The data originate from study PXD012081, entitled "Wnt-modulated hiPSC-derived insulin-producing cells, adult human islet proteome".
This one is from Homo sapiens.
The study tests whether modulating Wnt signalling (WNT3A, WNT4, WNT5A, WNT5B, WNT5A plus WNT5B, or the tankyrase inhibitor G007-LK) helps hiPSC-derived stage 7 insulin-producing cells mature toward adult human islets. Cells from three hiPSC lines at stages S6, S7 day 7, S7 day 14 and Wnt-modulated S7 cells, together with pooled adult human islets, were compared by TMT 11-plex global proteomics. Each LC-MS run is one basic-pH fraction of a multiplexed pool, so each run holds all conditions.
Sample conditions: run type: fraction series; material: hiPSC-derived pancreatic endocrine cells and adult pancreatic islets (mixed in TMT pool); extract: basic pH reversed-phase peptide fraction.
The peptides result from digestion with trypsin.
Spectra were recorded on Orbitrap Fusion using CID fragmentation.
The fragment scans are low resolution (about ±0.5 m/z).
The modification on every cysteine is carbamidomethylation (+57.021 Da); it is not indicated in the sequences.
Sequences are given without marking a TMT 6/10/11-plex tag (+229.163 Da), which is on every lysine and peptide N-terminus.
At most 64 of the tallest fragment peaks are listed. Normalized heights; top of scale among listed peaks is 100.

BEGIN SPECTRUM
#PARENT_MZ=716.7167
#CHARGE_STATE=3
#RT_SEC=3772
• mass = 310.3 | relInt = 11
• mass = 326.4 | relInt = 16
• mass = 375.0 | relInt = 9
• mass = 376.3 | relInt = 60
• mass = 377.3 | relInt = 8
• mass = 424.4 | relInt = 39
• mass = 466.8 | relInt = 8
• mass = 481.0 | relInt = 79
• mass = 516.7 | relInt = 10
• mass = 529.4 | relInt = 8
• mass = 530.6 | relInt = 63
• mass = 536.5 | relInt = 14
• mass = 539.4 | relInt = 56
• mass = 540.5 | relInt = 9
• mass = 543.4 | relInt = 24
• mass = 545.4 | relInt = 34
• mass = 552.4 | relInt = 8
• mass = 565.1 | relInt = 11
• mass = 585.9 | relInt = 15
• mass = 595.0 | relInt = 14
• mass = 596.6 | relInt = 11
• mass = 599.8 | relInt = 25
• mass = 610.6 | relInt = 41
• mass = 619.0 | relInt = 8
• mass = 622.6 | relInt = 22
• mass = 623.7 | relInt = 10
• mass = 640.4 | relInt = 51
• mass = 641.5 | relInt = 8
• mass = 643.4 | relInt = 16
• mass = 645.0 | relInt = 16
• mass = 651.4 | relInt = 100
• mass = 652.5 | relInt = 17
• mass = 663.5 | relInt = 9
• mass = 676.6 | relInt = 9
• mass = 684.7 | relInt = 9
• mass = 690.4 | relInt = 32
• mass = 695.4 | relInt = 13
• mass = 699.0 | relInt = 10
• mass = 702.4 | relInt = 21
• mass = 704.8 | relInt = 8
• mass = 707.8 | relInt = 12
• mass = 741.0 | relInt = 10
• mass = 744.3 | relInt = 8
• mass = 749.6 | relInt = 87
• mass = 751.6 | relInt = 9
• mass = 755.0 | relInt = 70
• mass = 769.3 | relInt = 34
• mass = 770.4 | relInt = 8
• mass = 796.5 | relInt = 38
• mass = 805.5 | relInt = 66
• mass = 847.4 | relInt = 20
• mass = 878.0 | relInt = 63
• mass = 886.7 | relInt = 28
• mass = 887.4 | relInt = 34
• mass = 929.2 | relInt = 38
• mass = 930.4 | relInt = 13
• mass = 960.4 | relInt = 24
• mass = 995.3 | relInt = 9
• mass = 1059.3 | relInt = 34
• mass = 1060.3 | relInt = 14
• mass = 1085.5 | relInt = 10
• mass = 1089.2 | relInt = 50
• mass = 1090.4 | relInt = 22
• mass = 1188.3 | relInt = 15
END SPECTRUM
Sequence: AHNVPVLVCCETYK - almost certain, 99%
Formula: C89[13C]8H156N22[15N]2O26S2 | Precursor mass error: +0.4 ppm | Matched intensity: 71% | Backbone bonds with an ion: 10 of 13 | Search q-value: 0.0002 | Neutral mass: 2147.128 Da | Residues whose order the peaks leave open: A1-N3, P5-V6
Annotation:
mz,ion
326.4,b4++
376.3,y1+
377.3,y1+ isotope
424.4,b6++
481.0,b7++
530.6,b8++
539.4,y2+
540.5,y2+ isotope
545.4,y6++
552.4,b3+
595.0,y7++
610.6,b9++
640.4,y3+
641.5,y3+ isotope
651.4,y8++ or b4+
690.4,b10++
749.6,y10++
755.0,b11++
769.3,y4+
770.4,y4+ isotope
796.5,b12-H2O++
805.5,b12++
847.4,b6+
878.0,b13-H2O++
886.7,b13++
929.2,y5+
930.4,y5+ isotope
960.4,b7+
1089.2,y6+
1188.3,y7+